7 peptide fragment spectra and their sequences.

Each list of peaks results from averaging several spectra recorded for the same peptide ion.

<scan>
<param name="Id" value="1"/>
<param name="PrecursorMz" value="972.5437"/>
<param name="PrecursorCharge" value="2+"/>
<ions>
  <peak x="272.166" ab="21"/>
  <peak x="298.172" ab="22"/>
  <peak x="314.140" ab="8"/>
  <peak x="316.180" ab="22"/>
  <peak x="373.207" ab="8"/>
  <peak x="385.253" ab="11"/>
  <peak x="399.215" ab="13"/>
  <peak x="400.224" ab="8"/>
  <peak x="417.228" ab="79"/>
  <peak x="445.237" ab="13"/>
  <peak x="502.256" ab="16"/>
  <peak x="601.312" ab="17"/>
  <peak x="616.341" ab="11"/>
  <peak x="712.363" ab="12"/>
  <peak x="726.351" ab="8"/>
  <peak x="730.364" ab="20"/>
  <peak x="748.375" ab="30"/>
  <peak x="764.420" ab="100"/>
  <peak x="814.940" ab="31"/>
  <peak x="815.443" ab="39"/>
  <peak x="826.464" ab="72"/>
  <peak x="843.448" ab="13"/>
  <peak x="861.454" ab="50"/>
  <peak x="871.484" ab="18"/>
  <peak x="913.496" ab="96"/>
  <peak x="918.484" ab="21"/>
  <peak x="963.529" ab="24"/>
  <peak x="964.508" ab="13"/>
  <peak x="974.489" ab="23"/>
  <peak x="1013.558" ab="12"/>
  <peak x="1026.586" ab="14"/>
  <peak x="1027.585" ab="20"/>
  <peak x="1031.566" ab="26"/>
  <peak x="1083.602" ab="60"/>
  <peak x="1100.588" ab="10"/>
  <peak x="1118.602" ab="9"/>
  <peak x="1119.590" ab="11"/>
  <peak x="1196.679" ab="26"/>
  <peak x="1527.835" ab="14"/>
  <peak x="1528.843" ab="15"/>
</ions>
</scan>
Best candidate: TTLTPSFLGLSPSSGLLPR [99%]
Molecular formula: C88H146N22O27 | Calculated monoisotopic mass: 1943.0728 Da | Matched intensity: 89% | Bond coverage: 11 of 18
Explained peaks: 764.420 -> y15++ | 913.496 -> y9+ | 417.228 -> b4+ | 826.464 -> y8+ | 1083.602 -> y11+ | 861.454 -> b8+ | 815.443 -> y16++ isotope | 814.940 -> y16++ | 748.375 -> b7+ | 1196.679 -> y12+ | 1031.566 -> b10+ | 963.529 -> p-H2O++ | 298.172 -> b3-H2O+ | 316.180 -> b3+ | 918.484 -> b9+ | 272.166 -> y2+ | 730.364 -> b7-H2O+ | 871.484 -> y17++ | 601.312 -> b6+ | 502.256 -> int PSFLG | 1528.843 -> y15+ isotope | 1026.586 -> y10+ | 1527.835 -> y15+ | 399.215 -> b4-H2O+ | 843.448 -> b8-H2O+ | 445.237 -> int PSFL | 1013.558 -> b10-H2O+ | 385.253 -> y3+ | 1119.590 -> b11+ isotope | 1100.588 -> b11-H2O+ | 1118.602 -> b11+

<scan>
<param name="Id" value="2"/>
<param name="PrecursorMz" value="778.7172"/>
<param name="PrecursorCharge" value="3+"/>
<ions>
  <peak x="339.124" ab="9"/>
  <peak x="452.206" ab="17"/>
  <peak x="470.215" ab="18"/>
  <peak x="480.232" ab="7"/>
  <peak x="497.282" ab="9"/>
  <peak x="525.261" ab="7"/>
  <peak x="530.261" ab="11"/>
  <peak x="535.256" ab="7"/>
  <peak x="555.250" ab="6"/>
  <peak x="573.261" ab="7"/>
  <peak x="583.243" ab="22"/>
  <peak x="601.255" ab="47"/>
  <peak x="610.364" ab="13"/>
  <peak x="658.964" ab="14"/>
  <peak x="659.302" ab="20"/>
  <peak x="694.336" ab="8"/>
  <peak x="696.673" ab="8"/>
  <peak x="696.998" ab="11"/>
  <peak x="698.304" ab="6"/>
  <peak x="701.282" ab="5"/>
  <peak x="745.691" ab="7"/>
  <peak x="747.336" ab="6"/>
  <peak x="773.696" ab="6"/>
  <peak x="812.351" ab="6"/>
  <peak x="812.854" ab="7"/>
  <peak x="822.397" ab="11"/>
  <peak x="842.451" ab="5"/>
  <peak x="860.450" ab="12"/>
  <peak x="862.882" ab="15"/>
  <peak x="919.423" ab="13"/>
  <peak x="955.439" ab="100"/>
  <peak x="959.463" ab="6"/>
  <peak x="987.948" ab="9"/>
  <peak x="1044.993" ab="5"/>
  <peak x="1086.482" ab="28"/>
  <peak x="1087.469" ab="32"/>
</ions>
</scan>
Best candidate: VFLHLTMSMTDVHQQVYER [90%]
Molecular formula: C103H160N28O30S2 | Calculated monoisotopic mass: 2333.1297 Da | Matched intensity: 32% | Bond coverage: 10 of 18
Explained peaks: 659.302 -> y16+++ isotope | 862.882 -> y14++ | 658.964 -> y16+++ | 919.423 -> y15++ | 610.364 -> b5+ | 696.998 -> y17+++ isotope | 822.397 -> y6+ | 497.282 -> b4+ | 987.948 -> y16++ | 694.336 -> y5+ | 696.673 -> y17+++ | 480.232 -> y7++ | 812.854 -> y13++ isotope | 745.691 -> y18+++ | 959.463 -> y7+ | 812.351 -> y13++ | 842.451 -> b7+

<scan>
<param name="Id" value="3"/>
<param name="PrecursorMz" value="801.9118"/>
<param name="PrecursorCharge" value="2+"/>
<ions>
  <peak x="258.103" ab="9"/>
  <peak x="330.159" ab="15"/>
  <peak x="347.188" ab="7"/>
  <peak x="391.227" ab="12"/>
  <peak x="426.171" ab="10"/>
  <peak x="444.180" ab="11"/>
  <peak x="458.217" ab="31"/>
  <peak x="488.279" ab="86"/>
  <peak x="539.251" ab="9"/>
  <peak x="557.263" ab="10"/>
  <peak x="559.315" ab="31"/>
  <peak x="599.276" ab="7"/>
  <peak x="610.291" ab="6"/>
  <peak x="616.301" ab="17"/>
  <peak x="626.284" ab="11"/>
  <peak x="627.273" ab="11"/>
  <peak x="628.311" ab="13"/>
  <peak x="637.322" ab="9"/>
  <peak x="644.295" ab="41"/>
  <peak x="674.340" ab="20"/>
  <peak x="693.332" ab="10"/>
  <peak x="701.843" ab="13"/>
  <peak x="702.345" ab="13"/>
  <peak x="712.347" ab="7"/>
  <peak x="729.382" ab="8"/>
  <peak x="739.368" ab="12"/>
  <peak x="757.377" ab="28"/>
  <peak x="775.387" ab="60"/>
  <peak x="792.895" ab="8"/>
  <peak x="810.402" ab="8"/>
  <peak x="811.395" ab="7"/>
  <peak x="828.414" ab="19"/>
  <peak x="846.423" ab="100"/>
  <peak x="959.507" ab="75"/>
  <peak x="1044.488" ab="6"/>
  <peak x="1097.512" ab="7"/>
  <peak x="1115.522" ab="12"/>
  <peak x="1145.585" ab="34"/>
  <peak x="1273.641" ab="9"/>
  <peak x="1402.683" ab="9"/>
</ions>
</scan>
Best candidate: TVEQWLATDAPPFK [99%]
Molecular formula: C75H111N17O22 | Calculated monoisotopic mass: 1601.8090 Da | Matched intensity: 94% | Bond coverage: 10 of 13
Explained peaks: 846.423 -> y8+ | 488.279 -> y4+ | 959.507 -> y9+ | 775.387 -> y7+ | 644.295 -> b5+ | 1145.585 -> y10+ | 458.217 -> b4+ | 559.315 -> y5+ | 757.377 -> b6+ | 674.340 -> y6+ | 828.414 -> b7+ | 616.301 -> a5+ | 330.159 -> b3+ | 702.345 -> y12++ isotope | 701.843 -> y12++ | 739.368 -> b6-H2O+ | 1115.522 -> b10+ | 391.227 -> y3+ | 626.284 -> b5-H2O+ | 444.180 -> int EQW | 627.273 -> b5-NH3+ | 693.332 -> y12-NH3++ | 557.263 -> int EQWL | 426.171 -> int EQW-H2O | 1273.641 -> y11+ | 637.322 -> y11++ | 258.103 -> int EQ | 1402.683 -> y12+ | 792.895 -> p-H2O++ | 810.402 -> b7-H2O+ | 729.382 -> a6+ | 1097.512 -> b10-H2O+ | 811.395 -> b7-H2O+ isotope | 1044.488 -> b9+

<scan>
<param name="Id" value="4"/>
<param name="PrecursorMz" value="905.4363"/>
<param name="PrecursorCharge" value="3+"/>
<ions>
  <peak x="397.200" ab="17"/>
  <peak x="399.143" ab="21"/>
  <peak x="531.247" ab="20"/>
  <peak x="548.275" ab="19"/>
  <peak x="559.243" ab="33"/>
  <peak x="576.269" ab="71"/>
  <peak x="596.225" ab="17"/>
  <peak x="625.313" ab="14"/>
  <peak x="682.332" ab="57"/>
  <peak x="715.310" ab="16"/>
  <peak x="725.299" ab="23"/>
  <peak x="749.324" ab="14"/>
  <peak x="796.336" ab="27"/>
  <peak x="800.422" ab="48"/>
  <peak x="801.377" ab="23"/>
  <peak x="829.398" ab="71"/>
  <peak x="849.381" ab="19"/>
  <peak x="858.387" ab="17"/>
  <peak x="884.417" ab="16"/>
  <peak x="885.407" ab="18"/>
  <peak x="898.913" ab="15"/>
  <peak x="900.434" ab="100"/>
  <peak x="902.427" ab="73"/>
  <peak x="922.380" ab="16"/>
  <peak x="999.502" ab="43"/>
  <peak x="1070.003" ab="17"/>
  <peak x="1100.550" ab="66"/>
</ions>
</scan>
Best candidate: VAAGNYPQTPDADAGSVTVAFGDLYSK [90%]
Molecular formula: C120H180N30O42 | Calculated monoisotopic mass: 2713.2871 Da | Matched intensity: 69% | Bond coverage: 9 of 26
Explained peaks: 900.434 -> y8+ | 902.427 -> b9+ | 829.398 -> y7+ | 576.269 -> b6+ | 1100.550 -> y10+ | 682.332 -> y6+ | 559.243 -> b6-NH3+ | 801.377 -> b8+ | 399.143 -> int PDAD | 548.275 -> a6+ | 885.407 -> b9-NH3+ | 1070.003 -> y21++ | 397.200 -> y3+ | 884.417 -> b9-H2O+ | 625.313 -> y5+

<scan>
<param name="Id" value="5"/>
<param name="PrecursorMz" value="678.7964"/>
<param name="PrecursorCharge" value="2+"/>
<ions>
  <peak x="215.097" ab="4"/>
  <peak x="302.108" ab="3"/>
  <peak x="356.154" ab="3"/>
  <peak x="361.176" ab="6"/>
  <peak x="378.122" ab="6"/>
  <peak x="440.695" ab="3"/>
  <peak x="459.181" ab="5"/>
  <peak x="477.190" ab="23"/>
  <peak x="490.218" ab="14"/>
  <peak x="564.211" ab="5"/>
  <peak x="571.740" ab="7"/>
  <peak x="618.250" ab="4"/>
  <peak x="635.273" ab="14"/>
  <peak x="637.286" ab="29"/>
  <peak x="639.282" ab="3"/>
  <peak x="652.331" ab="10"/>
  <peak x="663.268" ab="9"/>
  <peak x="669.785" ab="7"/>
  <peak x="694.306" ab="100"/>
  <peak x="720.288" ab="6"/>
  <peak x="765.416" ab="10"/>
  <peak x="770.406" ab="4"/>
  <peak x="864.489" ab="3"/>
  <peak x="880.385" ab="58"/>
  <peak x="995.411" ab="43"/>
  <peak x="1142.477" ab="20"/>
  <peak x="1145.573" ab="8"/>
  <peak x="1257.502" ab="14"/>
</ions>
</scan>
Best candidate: VDFDWGFEEGR [99%]
Molecular formula: C62H81N15O20 | Calculated monoisotopic mass: 1355.5782 Da | Matched intensity: 88% | Bond coverage: 8 of 10
Explained peaks: 694.306 -> y6+ | 880.385 -> y7+ | 995.411 -> y8+ | 637.286 -> y5+ | 477.190 -> b4+ | 1142.477 -> y9+ | 1257.502 -> y10+ | 490.218 -> y4+ | 635.273 -> a5+ | 663.268 -> b5+ | 571.740 -> y9++ | 669.785 -> p-H2O++ | 378.122 -> int DFD | 361.176 -> y3+ | 720.288 -> b6+ | 459.181 -> b4-H2O+ | 215.097 -> b2+ | 440.695 -> y7++ | 302.108 -> int DW

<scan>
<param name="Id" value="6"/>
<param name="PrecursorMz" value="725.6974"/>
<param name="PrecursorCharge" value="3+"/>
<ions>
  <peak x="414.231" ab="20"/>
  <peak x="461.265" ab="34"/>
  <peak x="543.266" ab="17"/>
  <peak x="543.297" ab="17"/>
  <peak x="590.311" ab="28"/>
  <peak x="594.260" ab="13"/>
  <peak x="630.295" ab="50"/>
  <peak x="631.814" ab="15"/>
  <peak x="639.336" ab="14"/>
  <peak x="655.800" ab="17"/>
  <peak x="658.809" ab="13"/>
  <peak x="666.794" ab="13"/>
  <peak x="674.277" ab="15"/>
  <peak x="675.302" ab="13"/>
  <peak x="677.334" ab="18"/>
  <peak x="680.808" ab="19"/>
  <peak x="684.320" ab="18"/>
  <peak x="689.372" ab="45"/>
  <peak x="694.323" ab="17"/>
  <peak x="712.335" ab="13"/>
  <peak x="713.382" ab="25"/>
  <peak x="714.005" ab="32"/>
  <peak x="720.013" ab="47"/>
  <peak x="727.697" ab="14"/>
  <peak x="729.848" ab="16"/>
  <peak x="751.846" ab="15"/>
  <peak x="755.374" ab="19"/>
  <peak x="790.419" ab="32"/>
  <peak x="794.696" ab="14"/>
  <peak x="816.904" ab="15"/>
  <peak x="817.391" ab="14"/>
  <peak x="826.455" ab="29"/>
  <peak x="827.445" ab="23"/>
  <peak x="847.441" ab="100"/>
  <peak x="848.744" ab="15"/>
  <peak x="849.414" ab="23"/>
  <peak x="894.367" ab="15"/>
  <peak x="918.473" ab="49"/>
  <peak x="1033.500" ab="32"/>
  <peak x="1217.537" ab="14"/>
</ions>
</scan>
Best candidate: VDKAEIGISDNDAGTVESVQK [99%]
Molecular formula: C90H151N25O37 | Calculated monoisotopic mass: 2174.0703 Da | Matched intensity: 62% | Bond coverage: 11 of 20
Explained peaks: 847.441 -> y8+ | 918.473 -> y9+ | 720.013 -> p-NH3+++ | 689.372 -> y6+ | 461.265 -> y4+ | 1033.500 -> y10+ | 790.419 -> y7+ | 826.455 -> b8+ | 590.311 -> y5+ | 713.382 -> b7+ | 827.445 -> b8+ isotope | 414.231 -> b4+ | 684.320 -> b14-H2O++ | 543.266 -> b5+ | 655.800 -> b13-H2O++ | 816.904 -> y16++ | 751.846 -> y15-NH3++ | 639.336 -> b6-NH3+ | 675.302 -> y13++ | 666.794 -> y13-NH3++

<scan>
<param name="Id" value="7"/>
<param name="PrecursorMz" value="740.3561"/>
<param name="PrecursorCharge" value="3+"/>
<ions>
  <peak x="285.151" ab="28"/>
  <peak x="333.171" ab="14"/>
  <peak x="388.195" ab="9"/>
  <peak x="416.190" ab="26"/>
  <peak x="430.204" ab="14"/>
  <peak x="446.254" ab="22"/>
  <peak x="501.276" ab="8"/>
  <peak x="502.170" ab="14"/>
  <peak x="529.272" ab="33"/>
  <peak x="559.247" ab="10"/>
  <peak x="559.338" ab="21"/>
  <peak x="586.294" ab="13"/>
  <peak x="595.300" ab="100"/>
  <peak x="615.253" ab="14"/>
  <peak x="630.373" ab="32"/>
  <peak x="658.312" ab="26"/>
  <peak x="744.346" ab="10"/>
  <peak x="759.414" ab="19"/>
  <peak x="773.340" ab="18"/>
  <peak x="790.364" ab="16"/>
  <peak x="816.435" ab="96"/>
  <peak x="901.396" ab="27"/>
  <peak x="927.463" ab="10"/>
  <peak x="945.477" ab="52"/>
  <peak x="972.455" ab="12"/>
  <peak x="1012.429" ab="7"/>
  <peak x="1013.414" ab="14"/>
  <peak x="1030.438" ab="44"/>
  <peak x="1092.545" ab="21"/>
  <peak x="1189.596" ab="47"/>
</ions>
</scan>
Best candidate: VNAMIEDQEPFEGEALLDAK [99%]
Molecular formula: C96H151N23O35S | Calculated monoisotopic mass: 2218.0464 Da | Matched intensity: 92% | Bond coverage: 15 of 19
Explained peaks: 595.300 -> y11++ | 816.435 -> y8+ | 945.477 -> y9+ | 1189.596 -> y11+ | 1030.438 -> b9+ | 529.272 -> b5+ | 630.373 -> y6+ | 285.151 -> b3+ | 901.396 -> b8+ | 416.190 -> b4+ | 658.312 -> b6+ | 446.254 -> y4+ | 559.338 -> y5+ | 1092.545 -> y10+ | 759.414 -> y7+ | 773.340 -> b7+ | 502.170 -> int EDQE | 333.171 -> y3+ | 1013.414 -> b9-NH3+ | 430.204 -> int NAMI | 586.294 -> y11-H2O++ | 927.463 -> y9-H2O+ | 388.195 -> a4+ | 501.276 -> a5+ | 1012.429 -> b9-H2O+

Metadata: The biological source of the sample is Zea mays. Fragmentation by CID.